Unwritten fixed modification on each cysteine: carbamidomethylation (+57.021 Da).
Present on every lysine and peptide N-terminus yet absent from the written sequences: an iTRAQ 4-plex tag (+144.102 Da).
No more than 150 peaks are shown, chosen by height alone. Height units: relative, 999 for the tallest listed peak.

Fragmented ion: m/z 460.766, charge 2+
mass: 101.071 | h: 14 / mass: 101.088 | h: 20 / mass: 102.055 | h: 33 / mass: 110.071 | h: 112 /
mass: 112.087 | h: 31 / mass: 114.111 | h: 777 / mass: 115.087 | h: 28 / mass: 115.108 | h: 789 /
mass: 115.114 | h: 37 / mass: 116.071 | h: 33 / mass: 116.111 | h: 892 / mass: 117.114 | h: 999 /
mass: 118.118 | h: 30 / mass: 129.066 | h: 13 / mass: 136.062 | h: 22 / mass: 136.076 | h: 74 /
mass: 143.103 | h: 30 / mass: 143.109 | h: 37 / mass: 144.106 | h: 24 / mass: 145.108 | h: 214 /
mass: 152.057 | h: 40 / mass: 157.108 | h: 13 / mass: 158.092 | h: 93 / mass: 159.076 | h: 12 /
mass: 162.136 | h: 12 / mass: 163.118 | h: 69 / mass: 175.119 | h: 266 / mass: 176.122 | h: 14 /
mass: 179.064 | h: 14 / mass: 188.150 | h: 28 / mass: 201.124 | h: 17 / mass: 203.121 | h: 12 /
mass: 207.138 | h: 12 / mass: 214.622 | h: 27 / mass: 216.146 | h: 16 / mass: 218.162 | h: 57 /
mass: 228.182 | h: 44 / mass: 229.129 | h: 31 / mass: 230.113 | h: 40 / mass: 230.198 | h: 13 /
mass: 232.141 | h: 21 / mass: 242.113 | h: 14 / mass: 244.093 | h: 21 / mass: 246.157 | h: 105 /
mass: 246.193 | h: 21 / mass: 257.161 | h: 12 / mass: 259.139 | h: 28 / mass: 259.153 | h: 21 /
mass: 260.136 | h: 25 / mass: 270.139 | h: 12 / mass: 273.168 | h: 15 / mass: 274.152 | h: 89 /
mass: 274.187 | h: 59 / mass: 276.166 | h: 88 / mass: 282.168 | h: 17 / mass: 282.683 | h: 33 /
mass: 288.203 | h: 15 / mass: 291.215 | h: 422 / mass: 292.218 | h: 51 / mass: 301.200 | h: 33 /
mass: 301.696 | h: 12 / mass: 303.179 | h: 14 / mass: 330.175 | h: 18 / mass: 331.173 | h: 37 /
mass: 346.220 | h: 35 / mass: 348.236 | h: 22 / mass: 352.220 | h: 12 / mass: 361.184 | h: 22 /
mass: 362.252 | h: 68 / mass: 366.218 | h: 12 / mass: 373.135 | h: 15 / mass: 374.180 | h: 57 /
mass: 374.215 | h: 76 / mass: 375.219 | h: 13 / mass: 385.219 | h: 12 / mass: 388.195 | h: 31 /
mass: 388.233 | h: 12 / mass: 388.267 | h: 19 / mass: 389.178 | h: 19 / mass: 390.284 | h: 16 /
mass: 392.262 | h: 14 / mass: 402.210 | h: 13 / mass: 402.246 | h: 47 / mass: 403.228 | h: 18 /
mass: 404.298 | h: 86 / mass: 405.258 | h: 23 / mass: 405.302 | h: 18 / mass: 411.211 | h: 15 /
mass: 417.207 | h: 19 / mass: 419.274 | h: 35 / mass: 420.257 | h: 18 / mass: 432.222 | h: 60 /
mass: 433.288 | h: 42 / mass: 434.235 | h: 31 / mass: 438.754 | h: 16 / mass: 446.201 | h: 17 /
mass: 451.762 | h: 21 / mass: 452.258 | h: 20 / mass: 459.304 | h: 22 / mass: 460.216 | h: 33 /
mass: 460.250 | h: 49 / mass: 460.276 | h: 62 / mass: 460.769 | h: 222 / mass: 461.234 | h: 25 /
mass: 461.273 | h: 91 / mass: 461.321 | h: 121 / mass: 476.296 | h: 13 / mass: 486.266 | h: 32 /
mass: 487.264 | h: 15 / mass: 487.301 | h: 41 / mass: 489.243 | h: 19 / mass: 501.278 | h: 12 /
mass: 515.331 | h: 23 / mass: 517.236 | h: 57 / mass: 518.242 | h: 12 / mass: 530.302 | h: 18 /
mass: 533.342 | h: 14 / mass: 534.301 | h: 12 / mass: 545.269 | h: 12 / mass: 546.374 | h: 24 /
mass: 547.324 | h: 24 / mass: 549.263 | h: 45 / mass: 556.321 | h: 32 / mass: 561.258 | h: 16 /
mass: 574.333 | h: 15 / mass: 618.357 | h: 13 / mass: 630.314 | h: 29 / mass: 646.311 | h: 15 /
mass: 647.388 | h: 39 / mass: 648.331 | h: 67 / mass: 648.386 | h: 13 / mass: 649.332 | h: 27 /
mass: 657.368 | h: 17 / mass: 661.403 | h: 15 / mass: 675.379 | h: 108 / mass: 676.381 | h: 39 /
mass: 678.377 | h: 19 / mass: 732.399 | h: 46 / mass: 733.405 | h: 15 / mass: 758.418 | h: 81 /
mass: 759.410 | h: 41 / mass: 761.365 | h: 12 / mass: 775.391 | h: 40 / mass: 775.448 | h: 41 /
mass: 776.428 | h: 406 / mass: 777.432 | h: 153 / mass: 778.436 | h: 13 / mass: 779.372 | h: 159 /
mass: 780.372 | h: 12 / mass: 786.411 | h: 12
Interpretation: TGAISTAR (firm)
Mods: only the fixed ones
Molecular formula: C35[13C]3H69N12[15N]O13
Calculated mass: 919.5209 Da
Bonds covered: 7 of 7
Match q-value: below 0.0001
Measured neutral mass: 919.517 Da
Annotated peaks:
R-NH3 immonium 112.087
tag reporter 114.111
tag reporter 115.108
tag reporter 115.114
tag reporter 116.111
tag reporter 117.114
tag reporter isotope 118.118
intact tag 145.108
y1-H2O+ 157.108
y1-NH3+ 158.092
y1+ 175.119
y1+ isotope 176.122
a1+ 218.162
y2-NH3+ 229.129
b1+ 246.157
b2+ 303.179
y3-NH3+ 330.175
a3+ 346.220
b3+ 374.215
b3+ isotope 375.219
y4-NH3+ 417.207
y4+ 434.235
prec-H2O++ 451.762
prec-NH3++ 452.258
a4+ 459.304
prec++ 460.769
prec++ isotope 461.273
b4+ 487.301
y5+ 547.324
b5-H2O+ 556.321
b5+ 574.333
y6+ 618.357
a6+ 647.388
a6+ isotope 648.386
b6-H2O+ 657.368
b6+ 675.379
b6+ isotope 676.381

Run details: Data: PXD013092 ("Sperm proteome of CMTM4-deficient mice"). Organism: Mus musculus. The sample: material: sperm; itraq mix: Cmtm4 knockout and wild type. The protease used was trypsin. These spectra were measured on Q Exactive.